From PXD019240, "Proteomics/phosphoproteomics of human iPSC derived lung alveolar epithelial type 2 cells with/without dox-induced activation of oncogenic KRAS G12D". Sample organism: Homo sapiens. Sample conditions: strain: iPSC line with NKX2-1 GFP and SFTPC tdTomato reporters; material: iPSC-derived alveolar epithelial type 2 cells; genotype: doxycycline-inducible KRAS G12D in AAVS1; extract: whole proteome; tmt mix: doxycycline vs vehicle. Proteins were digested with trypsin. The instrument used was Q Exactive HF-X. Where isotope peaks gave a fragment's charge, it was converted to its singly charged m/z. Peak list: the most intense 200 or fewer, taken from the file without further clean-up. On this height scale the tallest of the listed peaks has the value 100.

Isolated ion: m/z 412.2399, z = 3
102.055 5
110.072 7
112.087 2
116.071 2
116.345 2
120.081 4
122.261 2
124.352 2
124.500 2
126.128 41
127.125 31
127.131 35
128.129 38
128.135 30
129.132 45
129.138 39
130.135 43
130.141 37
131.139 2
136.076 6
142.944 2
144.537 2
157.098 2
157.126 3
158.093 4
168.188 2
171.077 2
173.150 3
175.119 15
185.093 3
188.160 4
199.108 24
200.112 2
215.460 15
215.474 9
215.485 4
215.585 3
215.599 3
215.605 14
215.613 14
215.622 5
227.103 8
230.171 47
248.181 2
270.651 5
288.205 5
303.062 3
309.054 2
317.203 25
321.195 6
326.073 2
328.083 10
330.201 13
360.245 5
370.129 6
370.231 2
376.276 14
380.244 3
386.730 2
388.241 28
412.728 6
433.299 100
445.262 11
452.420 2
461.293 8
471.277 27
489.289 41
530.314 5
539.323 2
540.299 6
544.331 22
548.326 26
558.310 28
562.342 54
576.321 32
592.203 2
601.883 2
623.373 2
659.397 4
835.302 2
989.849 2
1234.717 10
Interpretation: (tmt)-SATSPEGK(tmt)
Assignment confidence: secure
Molecular formula: C47[13C]8H93N11[15N]2O18 | Bond coverage: 7 of 7 | Organism: Homo sapiens | Measured neutral mass: 1233.698 Da | Residues the ladder does not order: none
Fragment ions: 102.055 imm(E), 126.128 reporter ion, 127.125 reporter ion, 127.131 reporter ion, 128.129 reporter ion, 128.135 reporter ion, 129.132 reporter ion, 129.138 reporter ion, 130.135 reporter ion, 130.141 reporter ion, 131.139 reporter ion, 157.098 internal SP-CO, 185.093 internal SP, 199.108 internal PE-CO, 200.112 internal PE-CO isotope, 227.103 internal PE, 230.171 tag ion, 317.203 b1, 321.195 y4-H2O++, 330.201 y4++, 360.245 a2, 370.231 b2-H2O, 376.276 y1, 388.241 b2, 433.299 y2, 461.293 a3, 471.277 b3-H2O, 489.289 b3, 544.331 y3-H2O, 548.326 a4, 558.310 b4-H2O, 562.342 y3, 576.321 b4, 659.397 y4, 1234.717 p